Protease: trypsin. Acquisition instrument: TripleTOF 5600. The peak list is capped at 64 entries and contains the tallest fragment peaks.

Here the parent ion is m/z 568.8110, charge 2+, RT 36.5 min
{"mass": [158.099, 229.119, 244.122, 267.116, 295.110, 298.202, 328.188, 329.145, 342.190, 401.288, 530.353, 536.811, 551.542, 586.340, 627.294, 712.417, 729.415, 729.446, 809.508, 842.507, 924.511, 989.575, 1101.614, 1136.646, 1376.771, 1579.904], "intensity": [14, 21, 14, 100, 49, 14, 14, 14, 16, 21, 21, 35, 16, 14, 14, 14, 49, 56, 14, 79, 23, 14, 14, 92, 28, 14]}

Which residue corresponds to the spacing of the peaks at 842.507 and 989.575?
Gap 147.068: phenylalanine (F), residue mass 147.068.

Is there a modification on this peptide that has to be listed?
Yes, list oxidation on M1.

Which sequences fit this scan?
M(ox)FLAQEIIR
Estimated probability: 0.99
Runners-up: nothing close

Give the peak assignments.
* 267.12 = a2+
* 842.51 = y7+
* 295.11 = b2+
* 729.42 = y6+
* 536.81 = precursor-CH4SO++
* 401.29 = y3+
* 329.15 = int. AQE
* 989.58 = y8+

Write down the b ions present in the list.
b2.

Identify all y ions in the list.
y3, y6, y7 and y8.

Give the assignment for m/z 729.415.
Assignment for m/z 729.415: y6+, i.e. the last 6 residues (AQEIIR), charge 1+.

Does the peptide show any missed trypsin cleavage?
Zero missed sites.